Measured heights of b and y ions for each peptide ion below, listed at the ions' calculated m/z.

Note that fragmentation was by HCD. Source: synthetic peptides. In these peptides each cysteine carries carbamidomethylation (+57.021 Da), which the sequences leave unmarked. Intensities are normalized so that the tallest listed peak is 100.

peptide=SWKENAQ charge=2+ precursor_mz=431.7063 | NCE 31
147.076 84 y1
218.114 20 y2
274.119 43 b2
323.153 1 b5^2
332.156 9 y3
358.672 3 b6^2
388.190 2 y6^2
402.214 5 b3
589.294 100 y5
645.299 28 b5
716.336 24 b6
775.373 7 y6

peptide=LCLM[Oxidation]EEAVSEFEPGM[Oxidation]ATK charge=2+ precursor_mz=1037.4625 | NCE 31
147.113 3 y1
248.160 4 y2
274.122 30 b2
319.198 7 y3
387.206 17 b3
466.233 2 y4
523.254 4 y5
534.241 11 b4
620.307 100 y6
663.284 7 b5
749.350 11 y7
792.327 8 b6
863.364 10 b7
896.418 14 y8
962.432 7 b8
1025.461 10 y9
1049.464 4 b9
1112.493 52 y10
1178.507 1 b10
1211.561 22 y11
1282.598 18 y12
1325.575 1 b11
1411.641 9 y13
1540.684 9 y14
1687.719 4 y15
1800.803 1 y16

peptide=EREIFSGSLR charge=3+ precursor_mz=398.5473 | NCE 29
175.119 16 y1
188.121 1 y3^2
208.100 1 b3^2
260.148 4 y5^2
286.151 7 b2
288.203 8 y2
375.235 19 y3
381.693 1 b6^2
415.194 45 b3
432.257 56 y4
510.261 12 b9^2
519.289 100 y5
528.278 73 b4
666.357 9 y6
675.346 17 b5

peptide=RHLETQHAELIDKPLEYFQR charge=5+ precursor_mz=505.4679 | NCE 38
147.587 16 b2^2
175.119 35 y1
204.129 5 b3^2
268.651 14 b4^2
294.167 57 b2
301.491 29 b7^3
303.178 21 y2
319.174 8 b5^2
368.184 22 b9^3
383.204 10 b6^2
407.251 13 b3
450.246 46 y3
451.733 54 b7^2
476.748 21 y7^2
487.252 39 b8^2
536.294 20 b4
540.795 8 y8^2
541.291 5 y13^3
551.773 100 b9^2
598.309 4 y9^2
608.315 38 b10^2
613.309 62 y4
637.342 16 b5
654.851 6 y10^2
711.393 5 y11^2
722.371 22 b12^2
742.352 55 y5
765.400 57 b6
855.436 27 y6
902.459 7 b7
952.489 98 y7
1080.584 7 y8
1195.611 10 y9